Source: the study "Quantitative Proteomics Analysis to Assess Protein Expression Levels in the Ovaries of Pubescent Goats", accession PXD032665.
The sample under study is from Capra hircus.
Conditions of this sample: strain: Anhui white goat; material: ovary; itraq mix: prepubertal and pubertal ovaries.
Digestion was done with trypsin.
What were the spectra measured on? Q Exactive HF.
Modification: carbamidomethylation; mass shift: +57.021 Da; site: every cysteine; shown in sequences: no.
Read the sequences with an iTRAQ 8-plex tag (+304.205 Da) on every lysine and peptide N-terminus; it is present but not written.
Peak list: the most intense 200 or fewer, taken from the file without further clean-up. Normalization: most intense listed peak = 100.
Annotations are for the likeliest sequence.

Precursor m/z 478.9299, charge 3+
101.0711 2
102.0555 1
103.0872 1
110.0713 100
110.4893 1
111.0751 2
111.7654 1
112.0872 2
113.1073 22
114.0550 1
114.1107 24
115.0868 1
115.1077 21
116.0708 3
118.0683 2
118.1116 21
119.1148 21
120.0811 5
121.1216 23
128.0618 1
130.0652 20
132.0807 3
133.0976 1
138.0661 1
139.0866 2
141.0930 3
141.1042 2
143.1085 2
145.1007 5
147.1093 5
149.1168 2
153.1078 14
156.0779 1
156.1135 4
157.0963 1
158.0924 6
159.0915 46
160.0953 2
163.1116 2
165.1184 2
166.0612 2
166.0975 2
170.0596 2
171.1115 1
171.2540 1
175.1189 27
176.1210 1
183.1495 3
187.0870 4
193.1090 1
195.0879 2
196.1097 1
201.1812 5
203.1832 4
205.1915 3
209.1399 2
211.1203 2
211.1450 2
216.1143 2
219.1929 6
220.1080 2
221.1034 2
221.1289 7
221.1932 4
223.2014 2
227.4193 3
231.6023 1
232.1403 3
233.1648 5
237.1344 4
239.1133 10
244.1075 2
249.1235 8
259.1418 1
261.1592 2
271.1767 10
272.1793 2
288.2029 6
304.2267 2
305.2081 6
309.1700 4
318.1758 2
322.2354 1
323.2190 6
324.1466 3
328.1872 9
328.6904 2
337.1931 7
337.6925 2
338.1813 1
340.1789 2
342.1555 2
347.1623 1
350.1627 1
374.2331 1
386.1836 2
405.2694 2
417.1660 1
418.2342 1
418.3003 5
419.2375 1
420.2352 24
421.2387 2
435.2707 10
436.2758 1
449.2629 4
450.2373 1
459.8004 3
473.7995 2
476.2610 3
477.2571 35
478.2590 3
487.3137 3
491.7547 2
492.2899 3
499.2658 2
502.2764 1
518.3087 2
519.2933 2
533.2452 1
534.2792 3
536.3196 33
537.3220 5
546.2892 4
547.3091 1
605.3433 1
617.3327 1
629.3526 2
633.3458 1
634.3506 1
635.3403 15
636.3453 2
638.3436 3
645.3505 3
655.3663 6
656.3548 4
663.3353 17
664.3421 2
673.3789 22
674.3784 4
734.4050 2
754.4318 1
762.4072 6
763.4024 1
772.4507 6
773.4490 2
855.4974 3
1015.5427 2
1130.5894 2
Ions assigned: 175.12 y1 +R; 288.20 y2 +I; 435.27 y3 +F; 536.32 y4 +T; 673.38 y5 +H; 337.19 y5^2+; 772.45 y6 +V; 1015.54 y8 +GW; 420.24 b1 +N[Deamidated]; 477.26 b2 +G; 663.34 b3 +W; 762.41 b4 +V; 450.24 b5^2+ +H; 158.09 y1-17; 271.18 y2-17; 518.31 y4-18; 519.29 y4-17; 655.37 y5-18; 656.35 y5-17; 328.19 y5-18^2+; 754.43 y6-18; 499.27 y8-18^2+; 491.75 b6-18^2+; 449.26 a2; 635.34 a3; 209.14 int. VH-28; 211.12 int. HT-28; 216.11 int. GW-28; 221.10 int. HT-18; 221.13 int. TF-28; 233.16 int. FI-28; 237.13 int. VH; 239.11 int. HT; 244.11 int. GW; 249.12 int. TF; 261.16 int. FI; 338.18 int. VHT; 386.18 int. HTF; 110.07 Imm-H; 112.09 Imm-R-17; 159.09 Imm-W; 113.11 tag reporter; 114.11 tag reporter; 115.11 tag reporter; 118.11 tag reporter; 119.11 tag reporter; 121.12 tag reporter; 111.08 Imm-H iso1; 160.10 Imm-W iso1; 176.12 y1 iso1; 272.18 y2-17 iso1; 328.69 y5-18^2+ iso1; 337.69 y5^2+ iso1; 421.24 b1 iso1; 436.28 y3 iso1; 478.26 b2 iso1; 537.32 y4 iso1; 636.35 a3 iso1; 664.34 b3 iso1; 674.38 y5 iso1; 773.45 y6 iso1
Best hit: N[Deamidated]GWVHTFIR - 99%
Mods: deamidation on N1 | Molecular formula: C60[13C]7H99N18[15N]O16 | Theoretical neutral mass: 1433.7722 Da | Cleavages seen: 8 of 8 | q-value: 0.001 | Observed mass: 1433.768 Da